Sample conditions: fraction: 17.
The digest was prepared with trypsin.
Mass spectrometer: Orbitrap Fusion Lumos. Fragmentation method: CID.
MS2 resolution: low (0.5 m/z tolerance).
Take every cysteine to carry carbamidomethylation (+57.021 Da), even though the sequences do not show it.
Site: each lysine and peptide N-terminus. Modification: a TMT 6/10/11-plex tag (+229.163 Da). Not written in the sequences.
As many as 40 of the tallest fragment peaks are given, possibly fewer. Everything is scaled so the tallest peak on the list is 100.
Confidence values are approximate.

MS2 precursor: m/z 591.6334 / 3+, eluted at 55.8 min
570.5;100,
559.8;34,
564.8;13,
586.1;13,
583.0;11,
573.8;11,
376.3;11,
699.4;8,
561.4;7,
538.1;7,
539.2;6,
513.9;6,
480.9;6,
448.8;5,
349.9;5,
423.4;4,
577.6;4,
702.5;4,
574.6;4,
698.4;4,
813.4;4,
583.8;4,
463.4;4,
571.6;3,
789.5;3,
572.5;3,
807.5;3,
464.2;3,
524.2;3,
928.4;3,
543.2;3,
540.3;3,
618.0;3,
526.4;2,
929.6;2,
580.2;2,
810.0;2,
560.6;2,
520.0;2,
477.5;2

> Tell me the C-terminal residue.
It is lysine (K).

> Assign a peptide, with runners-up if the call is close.
  ALFHM[+15.9949]DNCYK, 99%

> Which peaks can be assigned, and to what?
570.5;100 [?],
559.8;34 [?],
564.8;13 [?],
586.1;13 [?],
583.0;11 [?],
573.8;11 [?],
376.3;11 [y1+],
699.4;8 [?],
561.4;7 [b3+],
538.1;7 [?],
539.2;6 [?],
513.9;6 [?],
480.9;6 [b6++],
448.8;5 [?],
349.9;5 [?],
423.4;4 [b5++],
577.6;4 [?],
702.5;4 [?],
574.6;4 [?],
698.4;4 [b4+],
813.4;4 [y4+],
583.8;4 [?],
463.4;4 [?],
571.6;3 [?],
789.5;3 [?],
572.5;3 [?],
807.5;3 [?],
464.2;3 [?],
524.2;3 [?],
928.4;3 [y5+],
543.2;3 [?],
540.3;3 [?],
618.0;3 [b8++],
526.4;2 [?],
929.6;2 [?],
580.2;2 [?],
810.0;2 [?],
560.6;2 [?],
520.0;2 [?],
477.5;2 [?]

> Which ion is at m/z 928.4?
What appears at m/z 928.4 is y5+, namely the last 5 residues (DNCYK), charge 1+.

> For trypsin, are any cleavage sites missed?
It has none.

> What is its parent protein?
Xanthine dehydrogenase/oxidase (XDH, P47989), residues 882 to 891.